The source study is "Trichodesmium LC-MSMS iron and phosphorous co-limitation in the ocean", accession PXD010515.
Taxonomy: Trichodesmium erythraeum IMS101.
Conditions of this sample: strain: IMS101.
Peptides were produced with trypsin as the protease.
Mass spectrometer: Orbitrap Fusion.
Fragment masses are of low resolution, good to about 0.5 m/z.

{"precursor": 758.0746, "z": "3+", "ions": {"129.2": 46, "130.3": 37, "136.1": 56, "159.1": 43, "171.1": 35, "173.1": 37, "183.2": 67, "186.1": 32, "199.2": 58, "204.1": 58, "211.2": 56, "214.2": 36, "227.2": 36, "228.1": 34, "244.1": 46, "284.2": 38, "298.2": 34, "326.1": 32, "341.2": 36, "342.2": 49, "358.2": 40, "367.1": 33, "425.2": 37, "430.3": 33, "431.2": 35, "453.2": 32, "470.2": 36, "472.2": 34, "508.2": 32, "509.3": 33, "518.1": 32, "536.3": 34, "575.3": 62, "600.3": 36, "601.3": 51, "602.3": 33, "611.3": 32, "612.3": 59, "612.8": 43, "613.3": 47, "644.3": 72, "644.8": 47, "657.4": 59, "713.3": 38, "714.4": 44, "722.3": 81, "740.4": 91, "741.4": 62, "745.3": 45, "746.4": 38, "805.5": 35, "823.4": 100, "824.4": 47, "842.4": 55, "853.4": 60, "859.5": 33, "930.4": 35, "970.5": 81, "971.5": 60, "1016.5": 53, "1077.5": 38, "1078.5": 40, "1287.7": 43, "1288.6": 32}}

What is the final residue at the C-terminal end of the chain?
Residue: lysine (K).

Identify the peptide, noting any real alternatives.
* LPTGEIEIYADDIQLLNGLGK (firm)

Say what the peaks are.
y2 = 204.1, y6 = 601.3, y7 = 714.4, y8 = 842.4, y10++ = 536.3, b2 = 211.2, b6 = 611.3, b7 = 740.4, b8 = 853.4, b9 = 1016.5, y2-H2O = 186.1, a2 = 183.2, a3 = 284.2, imm(Y) = 136.1

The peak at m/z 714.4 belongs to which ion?
The m/z 714.4 peak is y7, meaning the last 7 residues (LLNGLGK), charge 1+.